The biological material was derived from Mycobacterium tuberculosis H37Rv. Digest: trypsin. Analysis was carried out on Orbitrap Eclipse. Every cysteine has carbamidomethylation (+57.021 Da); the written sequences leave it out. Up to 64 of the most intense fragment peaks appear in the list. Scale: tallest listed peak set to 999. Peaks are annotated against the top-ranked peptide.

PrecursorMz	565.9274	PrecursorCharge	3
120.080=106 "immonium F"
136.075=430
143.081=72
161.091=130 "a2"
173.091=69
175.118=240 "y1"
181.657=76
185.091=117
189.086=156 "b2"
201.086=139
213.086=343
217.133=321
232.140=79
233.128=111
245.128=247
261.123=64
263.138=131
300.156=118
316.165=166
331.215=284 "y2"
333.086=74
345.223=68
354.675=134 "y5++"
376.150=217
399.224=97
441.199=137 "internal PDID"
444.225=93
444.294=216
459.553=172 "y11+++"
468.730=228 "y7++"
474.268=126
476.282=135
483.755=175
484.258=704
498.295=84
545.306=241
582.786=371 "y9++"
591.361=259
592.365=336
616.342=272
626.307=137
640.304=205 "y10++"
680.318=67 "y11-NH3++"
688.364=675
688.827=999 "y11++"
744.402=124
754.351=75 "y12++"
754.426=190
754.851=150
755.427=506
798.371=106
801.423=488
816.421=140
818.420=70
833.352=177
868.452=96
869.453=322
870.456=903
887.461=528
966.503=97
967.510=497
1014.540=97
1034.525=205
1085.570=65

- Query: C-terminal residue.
  That is arginine (R).

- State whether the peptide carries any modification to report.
  Nope.

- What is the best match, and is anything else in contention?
  TSMPDIDIDFDDRR [almost certain]
Another precursor seems to contribute: AEVVVIAGGVGGAAAEAVR [z=3] - 201.086 -> b2, 300.156 -> b3, 345.223 -> y3, 399.224 -> b4, 474.268 -> y4, 498.295 -> b5, 545.306 -> y5, 616.342 -> y6, 744.402 -> y8, 801.423 -> y9, 1085.570 -> y13